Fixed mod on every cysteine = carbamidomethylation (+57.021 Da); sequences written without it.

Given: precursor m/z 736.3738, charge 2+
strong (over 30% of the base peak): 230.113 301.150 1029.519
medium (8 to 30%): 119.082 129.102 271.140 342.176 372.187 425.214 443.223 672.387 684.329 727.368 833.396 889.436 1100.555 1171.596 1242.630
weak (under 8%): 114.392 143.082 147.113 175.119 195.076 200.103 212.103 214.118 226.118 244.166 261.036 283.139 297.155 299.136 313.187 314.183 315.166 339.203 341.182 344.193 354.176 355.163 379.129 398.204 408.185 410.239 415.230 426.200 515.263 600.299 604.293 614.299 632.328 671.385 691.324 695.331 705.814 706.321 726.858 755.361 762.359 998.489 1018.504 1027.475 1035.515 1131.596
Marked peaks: y1 +K at 147.113; y5 at 604.293; y6 +S at 691.324; y7 +A at 762.359; y8 +A at 833.396; y10 +PV at 1029.519; y10^2 at 515.263; y11 +A at 1100.555; y12 +A at 1171.596; y13 +A at 1242.630; b2 +TQ at 230.113; b3 +A at 301.150; b4 +A at 372.187; b5 +A at 443.223; y1-H2O at 129.102; b2-H2O at 212.103; b3-H2O at 283.139; b4-H2O at 354.176; b4-NH3 at 355.163; b5-H2O at 425.214; b5-NH3 at 426.200; a4 at 344.193; a5 at 415.230; parent-H2O^2 at 727.368; int(AA) at 143.082; int(QA) at 200.103; int(AAA) at 214.118; int(QAA) at 271.140; int(AAPV) at 339.203; int(QAAA) at 342.176
Top candidate: TQAAAPVAASAEEQK (99%)
Mods: none | Molecular formula: C61H102N18O24 | Theoretical neutral mass: 1470.7314 Da | Precursor mass error: +1.1 ppm | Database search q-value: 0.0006 | Precursor neutral mass: 1470.733 Da | Order not shown by the fragments: T1-Q2, P6-V7, A11-Q14

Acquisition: The sample: organism: Synechococcus; treatment: cyanophage infection. Digested with trypsin. The measurements used Q Exactive as the mass spectrometer and HCD for fragmentation.